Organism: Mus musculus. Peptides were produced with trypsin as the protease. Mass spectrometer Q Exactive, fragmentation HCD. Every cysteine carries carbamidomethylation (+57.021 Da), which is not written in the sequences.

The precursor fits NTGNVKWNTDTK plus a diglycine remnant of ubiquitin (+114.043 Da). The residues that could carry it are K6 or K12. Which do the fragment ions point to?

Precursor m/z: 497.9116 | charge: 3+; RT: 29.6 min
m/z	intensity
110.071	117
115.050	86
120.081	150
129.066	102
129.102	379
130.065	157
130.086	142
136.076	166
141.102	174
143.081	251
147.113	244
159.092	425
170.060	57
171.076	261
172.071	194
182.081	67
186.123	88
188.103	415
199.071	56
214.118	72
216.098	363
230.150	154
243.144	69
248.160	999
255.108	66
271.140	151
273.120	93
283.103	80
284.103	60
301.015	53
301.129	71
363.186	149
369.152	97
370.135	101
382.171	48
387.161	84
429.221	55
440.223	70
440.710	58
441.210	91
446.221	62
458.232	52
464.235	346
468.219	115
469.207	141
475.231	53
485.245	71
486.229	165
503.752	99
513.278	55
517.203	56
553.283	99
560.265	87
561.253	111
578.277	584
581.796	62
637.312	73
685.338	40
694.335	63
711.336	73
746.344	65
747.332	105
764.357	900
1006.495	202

The peptide is NTGNVK(+114.04)WNTDTK, with the modification on K6. Judged by y2 at 248.160, y4 at 464.235 and y6 at 764.357, the fit is to K6 and not to K12.

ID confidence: secure, 99%
Ions assigned: y1-H2O at 129.102, y1-NH3 at 130.086, y1 at 147.113, imm. W at 159.092, internal GN at 172.071, internal NV-CO at 186.123, a2 at 188.103, b2-NH3 at 199.071, internal NV at 214.118, b2 at 216.098, y2-H2O at 230.150, y2 at 248.160, b3-H2O at 255.108, internal GNV at 271.140, b3 at 273.120, internal WN at 301.129, y3 at 363.186, b4-H2O at 369.152, b4-NH3 at 370.135, b4 at 387.161, internal K(+114.04)W at 429.221, y4-H2O at 446.221, a5 at 458.232, y4 at 464.235, b5-H2O at 468.219, b5-NH3 at 469.207, b5 at 486.229, y7++ at 503.752, internal GNVK(+114.04) at 513.278, internal WNTD at 517.203, y8++ at 553.283, y5-H2O at 560.265, y5-NH3 at 561.253, y5 at 578.277, b6-NH3 at 711.336, y6-H2O at 746.344, y6-NH3 at 747.332, y6 at 764.357, y7 at 1006.495